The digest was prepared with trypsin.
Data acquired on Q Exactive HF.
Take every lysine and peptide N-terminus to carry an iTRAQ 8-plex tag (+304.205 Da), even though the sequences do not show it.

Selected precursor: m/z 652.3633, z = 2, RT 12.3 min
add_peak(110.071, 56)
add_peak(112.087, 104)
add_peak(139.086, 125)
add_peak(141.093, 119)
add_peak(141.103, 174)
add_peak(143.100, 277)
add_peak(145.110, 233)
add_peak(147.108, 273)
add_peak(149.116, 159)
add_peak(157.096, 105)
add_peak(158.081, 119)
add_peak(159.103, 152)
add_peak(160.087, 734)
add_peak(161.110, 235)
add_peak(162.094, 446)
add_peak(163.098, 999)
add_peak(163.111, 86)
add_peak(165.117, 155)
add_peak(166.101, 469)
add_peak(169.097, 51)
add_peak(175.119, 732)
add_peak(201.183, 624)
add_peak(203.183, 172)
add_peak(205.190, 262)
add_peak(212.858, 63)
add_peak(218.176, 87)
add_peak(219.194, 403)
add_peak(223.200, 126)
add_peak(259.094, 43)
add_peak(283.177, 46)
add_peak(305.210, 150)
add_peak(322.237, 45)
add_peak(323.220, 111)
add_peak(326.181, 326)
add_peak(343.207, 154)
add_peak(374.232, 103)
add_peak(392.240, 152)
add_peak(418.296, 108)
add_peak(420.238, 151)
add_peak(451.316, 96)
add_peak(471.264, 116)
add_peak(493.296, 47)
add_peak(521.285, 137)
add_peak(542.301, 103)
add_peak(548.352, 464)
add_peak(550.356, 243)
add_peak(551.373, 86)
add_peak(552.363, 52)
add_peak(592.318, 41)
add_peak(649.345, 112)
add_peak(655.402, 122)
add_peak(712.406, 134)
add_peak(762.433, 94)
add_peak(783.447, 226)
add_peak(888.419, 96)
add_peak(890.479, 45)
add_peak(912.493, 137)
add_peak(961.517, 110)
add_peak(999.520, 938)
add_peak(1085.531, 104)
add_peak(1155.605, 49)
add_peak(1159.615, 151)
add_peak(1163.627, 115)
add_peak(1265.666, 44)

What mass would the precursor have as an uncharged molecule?
Applying (m/z − 1.00728) × 2 yields 1302.712 Da.

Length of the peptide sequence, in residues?
The peptide is 11 residues long.

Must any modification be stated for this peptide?
None.

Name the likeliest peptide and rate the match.
SEAGIAGAPAR 99%

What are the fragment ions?
mz,ion
175.119,y1
343.207,y3
471.264,y5
542.301,y6
712.406,y8
783.447,y9
912.493,y10
392.240,b1
521.285,b2
592.318,b3
649.345,b4
762.433,b5
890.479,b7
961.517,b8
326.181,y3-17
493.296,a2
112.087,R-17 immonium
305.210,cleaved tag

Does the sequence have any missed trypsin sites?
No, none.